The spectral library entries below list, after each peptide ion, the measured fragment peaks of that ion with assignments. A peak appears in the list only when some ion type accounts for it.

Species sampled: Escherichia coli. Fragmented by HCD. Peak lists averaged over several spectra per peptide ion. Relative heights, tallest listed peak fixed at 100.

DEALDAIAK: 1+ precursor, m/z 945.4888
86.097 30 immonium L/I
218.150 53 y2
245.077 44 b2
316.113 89 b3
331.235 44 y3
402.270 49 y4
429.198 39 b4
615.262 100 b6
Conf.: 0.99

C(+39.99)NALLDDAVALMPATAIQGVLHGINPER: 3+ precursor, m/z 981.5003
258.055 12 b2
270.145 8 int(PAT)
284.197 8 int(VAL)
301.097 18 a3
329.092 90 b3
341.183 16 int(PATA)
401.215 16 y3
414.181 40 a4
442.176 100 b4
454.267 10 int(PATAI)
457.230 7 int(LLDD)
515.258 14 y4
555.261 47 b5
670.287 7 b6
685.364 28 y6
785.314 19 b7
822.424 26 y7
828.457 8 y16-NH3++
836.962 60 y16++
856.352 21 b8
902.483 25 y17++
935.508 25 y8
955.417 7 b9
959.025 9 y18++
959.526 12 y18++ 13C
994.545 14 y19++
995.045 21 y19++ 13C
1034.580 7 y9
1091.598 36 y10
1219.655 38 y11
1332.742 20 y12
1403.779 14 y13
1504.829 9 y14
1672.922 50 y16
Conf.: 0.99

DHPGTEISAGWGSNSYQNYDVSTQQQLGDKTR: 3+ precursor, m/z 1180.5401
175.119 7 y1
216.099 9 int(SAG)
225.099 16 a2
253.093 100 b2
404.262 20 y3
576.310 17 y5
631.327 8 y11++
637.256 10 b6
680.861 16 y12++
689.394 10 y6
750.342 12 b7
817.449 7 y7
837.370 6 b8
876.934 8 y15++
945.500 9 y8
1096.509 21 y30+++
1096.839 71 y30+++ 13C
1151.503 10 b11
1174.865 30 prec-NH3+++
1195.053 8 y21++
1195.553 15 y21++ 13C
1261.655 15 y11
1316.601 10 y23++
1360.706 7 y12
1452.174 6 y26++
1475.733 7 y13
1644.248 16 y30++
1644.750 44 y30++ 13C
Conf.: 0.99

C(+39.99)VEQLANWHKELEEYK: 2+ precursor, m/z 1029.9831
147.113 30 y1
159.092 16 immonium W
215.085 32 a2
229.118 15 int(VE)
240.098 33 int(EQ-H2O)
243.081 29 b2
258.109 43 int(EQ)
310.177 59 y2
372.123 91 b3
421.209 21 y3-H2O
439.220 19 y3
500.182 100 b4
613.266 55 b5
681.350 23 y5
684.300 23 b6
792.377 16 y6-H2O
810.386 26 y6
938.485 40 y7
1021.480 26 prec-NH3++
1075.547 45 y8
1261.626 27 y9
1375.676 48 y10
1446.714 38 y11
Conf.: 0.99